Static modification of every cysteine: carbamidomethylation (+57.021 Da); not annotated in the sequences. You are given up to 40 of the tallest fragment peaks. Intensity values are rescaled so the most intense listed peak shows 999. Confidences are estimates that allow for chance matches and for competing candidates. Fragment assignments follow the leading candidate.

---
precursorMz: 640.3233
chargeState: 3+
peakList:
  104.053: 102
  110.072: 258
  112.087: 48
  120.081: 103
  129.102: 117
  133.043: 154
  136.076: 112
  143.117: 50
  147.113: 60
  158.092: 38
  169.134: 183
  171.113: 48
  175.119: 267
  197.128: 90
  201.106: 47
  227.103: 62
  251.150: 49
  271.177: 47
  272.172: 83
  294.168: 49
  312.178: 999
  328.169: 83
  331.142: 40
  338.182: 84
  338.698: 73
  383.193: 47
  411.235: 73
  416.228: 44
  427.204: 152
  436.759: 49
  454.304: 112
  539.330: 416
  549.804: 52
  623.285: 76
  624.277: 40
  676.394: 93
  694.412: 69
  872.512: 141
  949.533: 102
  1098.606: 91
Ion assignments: 539.330 -> y5, 175.119 -> y1, 110.072 -> immonium H, 872.512 -> y8, 136.076 -> immonium Y, 104.053 -> immonium M, 676.394 -> y6, 1098.606 -> y10, 328.169 -> b3, 272.172 -> y2, 338.698 -> y6++, 549.804 -> y10++, 436.759 -> y8++, 112.087 -> immonium R-NH3, 383.193 -> PVGE internal, 201.106 -> a2, 158.092 -> y1-NH3
Potential peptides:
1. MPVGEYGSPEPVHPAVPR (confidence 90%)
Modifications: none
Error: +3.8 ppm
Intensity explained: 42%
Cleavages seen: 7 of 17
Protein's organism: Neurospora crassa

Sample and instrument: This one is from Neurospora crassa. Conditions of this sample: strain: FGSC 2489; genotype: wild type; medium: Vogel's salts, pre-grown on 2% sucrose; treatment: glucomannodextrins; dose: 2 mM; time: 2 minute. The peptides result from digestion with trypsin. The spectra were recorded on Q Exactive.